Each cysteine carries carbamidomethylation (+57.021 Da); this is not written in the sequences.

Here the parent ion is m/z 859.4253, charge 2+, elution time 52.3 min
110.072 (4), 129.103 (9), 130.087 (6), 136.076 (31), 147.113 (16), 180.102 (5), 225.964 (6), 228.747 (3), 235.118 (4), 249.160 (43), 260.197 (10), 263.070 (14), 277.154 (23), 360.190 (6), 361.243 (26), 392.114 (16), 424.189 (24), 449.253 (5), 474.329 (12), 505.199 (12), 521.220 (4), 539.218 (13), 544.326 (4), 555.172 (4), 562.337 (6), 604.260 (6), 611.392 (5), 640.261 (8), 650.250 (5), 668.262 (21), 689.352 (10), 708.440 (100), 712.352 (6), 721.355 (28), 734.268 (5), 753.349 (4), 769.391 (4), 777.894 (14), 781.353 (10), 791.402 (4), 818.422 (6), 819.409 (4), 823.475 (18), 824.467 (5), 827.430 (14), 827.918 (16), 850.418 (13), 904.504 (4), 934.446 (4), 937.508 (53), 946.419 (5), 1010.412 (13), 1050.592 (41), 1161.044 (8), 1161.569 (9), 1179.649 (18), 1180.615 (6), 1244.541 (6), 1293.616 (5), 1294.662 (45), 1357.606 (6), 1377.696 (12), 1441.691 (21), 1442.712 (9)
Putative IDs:
#1 YLM(ox)DEINDPHLTIK (confident, 99%)
Chemical formula: C76H120N18O25S; Error: -1.9 ppm; Explained intensity: 87%; Backbone bonds with an ion: 13 of 13; Organism: Scophthalmus maximus; Measured neutral mass: 1716.836 Da; Termini: one end was not made by the enzyme; Residues whose order the peaks leave open: none
Fragment matches: 147.113 (y1+); 260.197 (y2+); 361.243 (y3+); 474.329 (y4+); 611.392 (y5+); 708.440 (y6+); 823.475 (y7+); 937.508 (y8+); 1050.592 (y9+); 1179.649 (y10+); 1294.662 (y11+); 1441.691 (y12+); 721.355 (y12++); 777.894 (y13++); 277.154 (b2+); 424.189 (b3+); 539.218 (b4+); 668.262 (b5+); 781.353 (b6+); 1010.412 (b8+); 1357.606 (b11+); 129.103 (y1-H2O+); 130.087 (y1-NH3+); 1377.696 (y12-CH4SO+); 689.352 (y12-CH4SO++); 712.352 (y12-H2O++); 769.391 (y13-NH3++); 360.190 (b3-CH4SO+); 604.260 (b5-CH4SO+); 650.250 (b5-H2O+); 946.419 (b8-CH4SO+); 1293.616 (b11-CH4SO+); 249.160 (a2+); 640.261 (a5+); 753.349 (a6+); 827.430 (precursor-CH4SO++); 850.418 (precursor-H2O++); 235.118 (int. PH); 263.070 (int. M(ox)D); 392.114 (int. M(ox)DE); 449.253 (int. PHLT); 505.199 (int. LM(ox)DE); 562.337 (int. PHLTI); 110.072 (imm. H); 136.076 (imm. Y)

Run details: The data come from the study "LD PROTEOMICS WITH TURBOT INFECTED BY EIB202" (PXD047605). Sample from Scophthalmus maximus. Conditions of this sample: material: liver lipid droplets; time: 48 hours post-injection; treatment: PBS injection (control). For digestion, trypsin was used. Instrument and fragmentation method: Q Exactive HF, HCD.